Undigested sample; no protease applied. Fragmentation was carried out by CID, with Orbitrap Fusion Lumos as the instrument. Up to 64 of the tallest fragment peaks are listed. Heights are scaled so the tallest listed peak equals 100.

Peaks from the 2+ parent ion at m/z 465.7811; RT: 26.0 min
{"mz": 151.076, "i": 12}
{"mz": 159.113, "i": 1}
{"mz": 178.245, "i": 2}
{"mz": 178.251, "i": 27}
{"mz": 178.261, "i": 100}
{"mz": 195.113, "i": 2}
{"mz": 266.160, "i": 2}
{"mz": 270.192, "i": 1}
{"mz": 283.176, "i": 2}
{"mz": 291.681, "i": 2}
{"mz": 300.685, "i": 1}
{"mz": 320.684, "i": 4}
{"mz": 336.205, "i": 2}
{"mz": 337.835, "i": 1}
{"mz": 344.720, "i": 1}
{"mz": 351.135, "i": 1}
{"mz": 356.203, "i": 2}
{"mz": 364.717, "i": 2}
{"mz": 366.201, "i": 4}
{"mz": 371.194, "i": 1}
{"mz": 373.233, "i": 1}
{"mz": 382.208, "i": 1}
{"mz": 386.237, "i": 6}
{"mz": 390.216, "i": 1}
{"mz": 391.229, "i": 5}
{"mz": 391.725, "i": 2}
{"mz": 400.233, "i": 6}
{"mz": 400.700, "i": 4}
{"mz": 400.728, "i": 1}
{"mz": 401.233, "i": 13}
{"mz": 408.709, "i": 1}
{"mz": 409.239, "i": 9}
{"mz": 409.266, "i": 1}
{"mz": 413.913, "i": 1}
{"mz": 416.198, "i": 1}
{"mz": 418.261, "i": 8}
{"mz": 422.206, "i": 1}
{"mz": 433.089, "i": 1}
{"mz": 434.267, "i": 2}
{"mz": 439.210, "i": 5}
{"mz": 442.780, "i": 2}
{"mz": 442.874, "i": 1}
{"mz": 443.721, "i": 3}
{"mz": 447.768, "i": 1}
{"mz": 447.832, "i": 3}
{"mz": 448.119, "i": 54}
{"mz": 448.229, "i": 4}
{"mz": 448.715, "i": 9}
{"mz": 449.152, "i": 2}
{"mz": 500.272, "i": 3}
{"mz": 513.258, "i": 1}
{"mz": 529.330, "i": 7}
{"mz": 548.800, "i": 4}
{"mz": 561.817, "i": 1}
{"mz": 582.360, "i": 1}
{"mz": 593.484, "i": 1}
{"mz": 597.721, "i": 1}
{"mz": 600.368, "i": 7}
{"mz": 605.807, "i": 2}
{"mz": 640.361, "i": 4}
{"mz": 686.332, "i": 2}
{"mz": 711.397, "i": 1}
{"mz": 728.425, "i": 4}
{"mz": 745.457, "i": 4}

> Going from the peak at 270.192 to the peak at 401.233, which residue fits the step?
gap=131.041; residue=methionine (M); residue mass=131.040

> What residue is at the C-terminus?
L/I, that is, leucine or isoleucine.

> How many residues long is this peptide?
8 amino acid residues.

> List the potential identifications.
* RIMKAQAL 95%

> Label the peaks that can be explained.
401.23 b_3 | 600.37 b_5 | 529.33 b_4 | 400.23 b_7(2+) | 391.23 b_7-H2O(2+) | 728.43 b_6 | 356.20 b_6-NH3(2+) | 391.73 b_7-NH3(2+) | 291.68 b_5-H2O(2+) | 364.72 b_6(2+) | 582.36 b_5-H2O | 373.23 a_3 | 711.40 b_6-NH3 | 300.69 b_5(2+) | 270.19 b_2

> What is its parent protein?
Putative heat shock protein HSP 90-alpha A4 (HSP90AA4P, Q58FG1), residues 300 to 307 (other genes whose proteins hold it: 2).

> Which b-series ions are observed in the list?
b2, b3, b4, b5, b6 and b7.